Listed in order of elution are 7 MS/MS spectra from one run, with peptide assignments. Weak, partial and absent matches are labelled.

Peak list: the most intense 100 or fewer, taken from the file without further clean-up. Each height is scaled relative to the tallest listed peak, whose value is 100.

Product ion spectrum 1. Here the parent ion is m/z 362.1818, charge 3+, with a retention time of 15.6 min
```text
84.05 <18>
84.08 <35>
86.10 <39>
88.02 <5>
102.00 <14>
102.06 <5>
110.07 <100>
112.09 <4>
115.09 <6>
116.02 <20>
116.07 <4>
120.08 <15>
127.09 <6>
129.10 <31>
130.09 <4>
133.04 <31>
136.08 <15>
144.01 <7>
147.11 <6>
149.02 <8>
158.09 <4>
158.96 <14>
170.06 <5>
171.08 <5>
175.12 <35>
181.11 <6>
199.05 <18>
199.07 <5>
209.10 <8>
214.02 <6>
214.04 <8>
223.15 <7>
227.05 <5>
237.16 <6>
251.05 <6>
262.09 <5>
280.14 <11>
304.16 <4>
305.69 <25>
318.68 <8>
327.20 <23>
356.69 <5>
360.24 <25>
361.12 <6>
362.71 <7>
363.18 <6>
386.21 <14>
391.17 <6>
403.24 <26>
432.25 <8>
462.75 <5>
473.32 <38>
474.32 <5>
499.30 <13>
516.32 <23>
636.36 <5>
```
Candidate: C(cam)EAAHLGK(carb)R [0.85]
What each peak is:
84.05: E-18 immonium
86.10: L/I immonium
102.06: E immonium
110.07: H immonium
112.09: R-17 immonium
133.04: a1
158.09: y1-17
175.12: y1
181.11: int(AH-28)
209.10: int(AH)
262.09: a2
280.14: int(AAH)
318.68: y5-17^2
327.20: y5^2
386.21: y3-17
403.24: y3
462.75: y8^2
499.30: y4-17
516.32: y4
636.36: y5-17

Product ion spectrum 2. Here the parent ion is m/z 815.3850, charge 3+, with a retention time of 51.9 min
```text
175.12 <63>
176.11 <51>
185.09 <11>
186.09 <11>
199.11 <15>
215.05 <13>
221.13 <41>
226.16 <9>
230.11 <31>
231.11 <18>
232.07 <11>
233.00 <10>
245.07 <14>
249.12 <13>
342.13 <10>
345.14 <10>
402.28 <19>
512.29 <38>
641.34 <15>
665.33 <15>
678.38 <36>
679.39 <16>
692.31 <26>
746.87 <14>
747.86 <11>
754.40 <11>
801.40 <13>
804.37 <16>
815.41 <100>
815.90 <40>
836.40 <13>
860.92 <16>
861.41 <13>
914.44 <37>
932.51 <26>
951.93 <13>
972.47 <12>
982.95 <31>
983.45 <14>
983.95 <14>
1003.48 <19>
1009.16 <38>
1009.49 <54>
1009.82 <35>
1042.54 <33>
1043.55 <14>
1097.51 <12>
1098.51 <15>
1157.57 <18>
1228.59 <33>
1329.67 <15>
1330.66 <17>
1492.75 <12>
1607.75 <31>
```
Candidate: FTTQDEIDYTADKC(cam)IEHVTR at M+2 [0.99]
What each peak is:
175.12: y1
221.13: a2
230.11: int(TQ)
231.11: b2-18
245.07: int(DE)
249.12: b2
345.14: int(TQD)
512.29: y4
641.34: y5
665.33: y11^2
746.87: y12^2
754.40: y6
804.37: y13^2
860.92: y14^2
914.44: y7
982.95: y16^2
983.45: y16^2 M+1
983.95: y16^2 M+2
1042.54: y8
1043.55: y8 M+1
1097.51: y18^2
1157.57: y9
1228.59: y10
1329.67: y11
1492.75: y12
1607.75: y13

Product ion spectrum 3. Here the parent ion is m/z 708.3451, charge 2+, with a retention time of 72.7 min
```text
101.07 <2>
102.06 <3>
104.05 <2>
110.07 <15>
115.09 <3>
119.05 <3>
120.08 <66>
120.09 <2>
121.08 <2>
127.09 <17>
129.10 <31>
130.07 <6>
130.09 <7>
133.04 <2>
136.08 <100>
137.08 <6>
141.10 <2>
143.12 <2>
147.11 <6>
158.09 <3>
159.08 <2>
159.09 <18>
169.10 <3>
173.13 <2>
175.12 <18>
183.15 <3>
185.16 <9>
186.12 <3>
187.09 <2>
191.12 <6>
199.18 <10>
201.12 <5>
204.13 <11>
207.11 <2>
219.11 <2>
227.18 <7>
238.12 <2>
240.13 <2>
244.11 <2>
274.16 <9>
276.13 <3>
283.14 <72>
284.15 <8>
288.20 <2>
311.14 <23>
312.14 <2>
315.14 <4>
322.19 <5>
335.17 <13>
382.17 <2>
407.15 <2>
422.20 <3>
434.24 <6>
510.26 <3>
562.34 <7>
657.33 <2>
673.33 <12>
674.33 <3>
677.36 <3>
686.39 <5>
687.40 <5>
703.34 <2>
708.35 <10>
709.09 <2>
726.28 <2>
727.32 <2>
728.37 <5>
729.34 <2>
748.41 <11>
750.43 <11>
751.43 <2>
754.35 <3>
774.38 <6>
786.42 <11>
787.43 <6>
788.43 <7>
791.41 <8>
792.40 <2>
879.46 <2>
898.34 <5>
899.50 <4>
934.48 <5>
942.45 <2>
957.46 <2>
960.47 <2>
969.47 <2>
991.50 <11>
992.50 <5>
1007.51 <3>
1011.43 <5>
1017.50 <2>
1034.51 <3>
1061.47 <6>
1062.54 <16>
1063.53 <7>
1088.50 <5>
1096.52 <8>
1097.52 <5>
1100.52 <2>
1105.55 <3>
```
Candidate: no peptide assigned

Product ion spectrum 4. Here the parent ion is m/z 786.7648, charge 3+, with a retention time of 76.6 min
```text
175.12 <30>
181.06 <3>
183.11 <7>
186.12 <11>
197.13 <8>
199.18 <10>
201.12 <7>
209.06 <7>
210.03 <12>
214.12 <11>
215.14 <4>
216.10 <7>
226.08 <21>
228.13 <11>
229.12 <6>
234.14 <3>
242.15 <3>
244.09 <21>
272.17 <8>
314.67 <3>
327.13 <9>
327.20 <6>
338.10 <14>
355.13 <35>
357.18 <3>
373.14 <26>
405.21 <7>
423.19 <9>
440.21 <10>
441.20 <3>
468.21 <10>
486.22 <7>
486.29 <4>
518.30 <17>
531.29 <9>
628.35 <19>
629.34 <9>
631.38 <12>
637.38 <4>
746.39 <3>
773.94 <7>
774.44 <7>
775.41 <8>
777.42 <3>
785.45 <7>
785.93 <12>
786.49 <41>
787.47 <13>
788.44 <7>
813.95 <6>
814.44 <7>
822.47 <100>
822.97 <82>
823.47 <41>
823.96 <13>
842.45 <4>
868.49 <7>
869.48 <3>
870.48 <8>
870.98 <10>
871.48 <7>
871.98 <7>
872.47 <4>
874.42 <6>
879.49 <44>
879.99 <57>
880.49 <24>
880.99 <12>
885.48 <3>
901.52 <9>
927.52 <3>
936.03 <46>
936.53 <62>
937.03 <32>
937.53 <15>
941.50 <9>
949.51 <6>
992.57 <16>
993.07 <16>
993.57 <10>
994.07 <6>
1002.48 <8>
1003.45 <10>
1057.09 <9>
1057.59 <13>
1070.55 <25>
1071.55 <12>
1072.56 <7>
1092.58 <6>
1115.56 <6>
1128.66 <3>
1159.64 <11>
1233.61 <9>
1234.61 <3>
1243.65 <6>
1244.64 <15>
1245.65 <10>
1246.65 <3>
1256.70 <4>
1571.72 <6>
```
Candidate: ENEILNPSSVQNIIYITRPR at M+2 [0.90]
What each peak is:
175.12: y1
197.13: int(IT-18)
215.14: int(IT)
216.10: a2
226.08: b2-18
228.13: int(LN)
244.09: b2
272.17: y2
355.13: b3-18
357.18: int(NEI)
373.14: b3
468.21: b4-18
486.22: b4
637.38: y10^2
773.94: y13^2
774.44: y13^2 M+1
788.44: y6-17
813.95: y14-17^2
822.47: y14^2
822.97: y14^2 M+1
823.47: y14^2 M+2
870.48: y15-18^2
870.98: y15-17^2
871.48: y15-17^2 M+1
871.98: y15-17^2 M+2
879.49: y15^2
879.99: y15^2 M+1
880.49: y15^2 M+2
880.99: y15^2 M+3
901.52: y7-17
927.52: y16-17^2
936.03: y16^2
936.53: y16^2 M+1
937.03: y16^2 M+2
937.53: y16^2 M+3
992.57: y17^2
993.07: y17^2 M+1
993.57: y17^2 M+2
994.07: y17^2 M+3
1057.09: y18^2
1057.59: y18^2 M+1
1128.66: y9-17
1256.70: y10-17

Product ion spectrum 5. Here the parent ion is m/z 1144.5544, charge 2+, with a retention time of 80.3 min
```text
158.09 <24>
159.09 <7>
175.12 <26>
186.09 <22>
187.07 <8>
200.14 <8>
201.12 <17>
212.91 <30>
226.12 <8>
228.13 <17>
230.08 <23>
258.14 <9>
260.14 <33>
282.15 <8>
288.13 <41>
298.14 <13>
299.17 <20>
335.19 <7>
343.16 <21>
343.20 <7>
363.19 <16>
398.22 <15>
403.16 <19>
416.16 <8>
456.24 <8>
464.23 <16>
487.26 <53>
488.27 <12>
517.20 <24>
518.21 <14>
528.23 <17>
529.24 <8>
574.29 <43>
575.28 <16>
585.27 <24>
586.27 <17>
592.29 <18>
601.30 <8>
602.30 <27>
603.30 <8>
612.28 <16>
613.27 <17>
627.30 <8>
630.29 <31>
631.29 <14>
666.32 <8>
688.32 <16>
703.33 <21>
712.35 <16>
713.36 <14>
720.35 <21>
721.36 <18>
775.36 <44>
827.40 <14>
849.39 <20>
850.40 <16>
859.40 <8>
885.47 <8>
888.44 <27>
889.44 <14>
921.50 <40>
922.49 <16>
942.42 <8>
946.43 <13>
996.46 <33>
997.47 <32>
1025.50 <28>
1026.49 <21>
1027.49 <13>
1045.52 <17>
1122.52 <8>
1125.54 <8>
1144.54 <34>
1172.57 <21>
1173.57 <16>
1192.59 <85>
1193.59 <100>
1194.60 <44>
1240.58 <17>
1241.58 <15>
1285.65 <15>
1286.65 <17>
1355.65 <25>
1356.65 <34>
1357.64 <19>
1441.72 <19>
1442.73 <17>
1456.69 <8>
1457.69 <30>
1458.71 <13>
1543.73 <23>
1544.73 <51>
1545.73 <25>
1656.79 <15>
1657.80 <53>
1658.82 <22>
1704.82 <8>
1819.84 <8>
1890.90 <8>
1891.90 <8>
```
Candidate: TWDNILSTYPVFEQQESTK at M+2 [0.99]
What each peak is:
159.09: W immonium
260.14: a2
288.13: b2
335.19: y3
343.16: int(DNI)
403.16: b3
416.16: int(WDN)
456.24: int(DNIL)
464.23: y4
517.20: b4
518.21: b4 M+1
529.24: int(WDNI)
574.29: y5-18
592.29: y5
601.30: int(PVFEQ)
602.30: int(PVFEQ) M+1
612.28: b5-18
613.27: b5-17
630.29: b5
631.29: b5 M+1
703.33: y6-17
720.35: y6
721.36: y6 M+1
849.39: y7
996.46: y8
997.47: y8 M+1
1192.59: y10
1193.59: y10 M+1
1194.60: y10 M+2
1355.65: y11
1356.65: y11 M+1
1357.64: y11 M+2
1456.69: y12
1457.69: y12 M+1
1543.73: y13
1544.73: y13 M+1
1545.73: y13 M+2
1656.79: y14
1657.80: y14 M+1

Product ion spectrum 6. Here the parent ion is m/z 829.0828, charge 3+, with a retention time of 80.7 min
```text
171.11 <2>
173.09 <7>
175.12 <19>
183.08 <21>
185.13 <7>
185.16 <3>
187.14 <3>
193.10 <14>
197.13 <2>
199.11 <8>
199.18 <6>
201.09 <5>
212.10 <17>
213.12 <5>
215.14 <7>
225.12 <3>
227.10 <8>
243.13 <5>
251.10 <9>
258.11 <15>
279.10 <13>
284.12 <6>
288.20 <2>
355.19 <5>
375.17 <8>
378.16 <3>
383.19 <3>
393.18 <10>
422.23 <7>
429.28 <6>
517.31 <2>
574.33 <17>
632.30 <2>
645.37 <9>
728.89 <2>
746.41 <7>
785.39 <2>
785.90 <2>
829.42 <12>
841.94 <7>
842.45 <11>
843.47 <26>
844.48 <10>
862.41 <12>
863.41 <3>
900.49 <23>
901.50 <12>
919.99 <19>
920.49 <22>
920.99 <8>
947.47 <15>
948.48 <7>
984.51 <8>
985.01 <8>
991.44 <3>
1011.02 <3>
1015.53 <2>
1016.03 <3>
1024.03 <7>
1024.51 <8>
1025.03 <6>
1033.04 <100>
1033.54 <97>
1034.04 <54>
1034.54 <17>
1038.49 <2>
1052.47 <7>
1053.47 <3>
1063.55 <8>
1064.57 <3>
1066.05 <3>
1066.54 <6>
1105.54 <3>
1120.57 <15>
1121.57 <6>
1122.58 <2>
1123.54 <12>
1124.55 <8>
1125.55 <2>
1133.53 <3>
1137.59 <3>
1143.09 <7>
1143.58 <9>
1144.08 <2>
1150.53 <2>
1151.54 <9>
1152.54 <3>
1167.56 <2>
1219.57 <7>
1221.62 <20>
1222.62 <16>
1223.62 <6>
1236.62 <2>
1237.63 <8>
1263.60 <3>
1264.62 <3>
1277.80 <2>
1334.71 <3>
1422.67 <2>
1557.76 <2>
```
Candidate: no reliable match

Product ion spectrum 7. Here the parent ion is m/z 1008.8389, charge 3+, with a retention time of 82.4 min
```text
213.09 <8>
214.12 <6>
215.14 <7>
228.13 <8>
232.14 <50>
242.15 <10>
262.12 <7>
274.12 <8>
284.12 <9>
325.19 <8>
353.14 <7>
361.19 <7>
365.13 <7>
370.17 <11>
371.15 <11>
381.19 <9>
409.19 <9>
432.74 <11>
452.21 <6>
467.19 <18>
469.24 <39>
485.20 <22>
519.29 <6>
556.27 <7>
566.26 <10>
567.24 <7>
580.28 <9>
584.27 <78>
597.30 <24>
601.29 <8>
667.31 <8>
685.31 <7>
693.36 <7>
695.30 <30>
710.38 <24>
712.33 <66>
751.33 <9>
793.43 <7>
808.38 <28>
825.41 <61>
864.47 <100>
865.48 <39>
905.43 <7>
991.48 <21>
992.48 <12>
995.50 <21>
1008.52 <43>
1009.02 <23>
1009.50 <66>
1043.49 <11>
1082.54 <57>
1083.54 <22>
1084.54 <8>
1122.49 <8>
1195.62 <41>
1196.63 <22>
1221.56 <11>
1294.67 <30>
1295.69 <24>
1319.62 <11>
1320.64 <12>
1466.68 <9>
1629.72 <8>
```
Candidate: GFGFVTYRDPSC(cam)LEVVLSMPAHIVDGR at M+2 [0.90]
What each peak is:
232.14: y2
262.12: b3
381.19: a4
409.19: b4
432.74: y8^2
685.31: b12-18^2
864.47: y8
905.43: b16-18^2
995.50: y9
1043.49: b9
1082.54: y10
1083.54: y10 M+1
1084.54: y10 M+2
1195.62: y11
1196.63: y11 M+1
1294.67: y12
1295.69: y12 M+1
1629.72: b14

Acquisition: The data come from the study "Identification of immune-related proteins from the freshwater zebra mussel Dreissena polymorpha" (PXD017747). Sample from Dreissena polymorpha. Peptides were produced with trypsin as the protease. Instrument for these spectra: Q Exactive HF.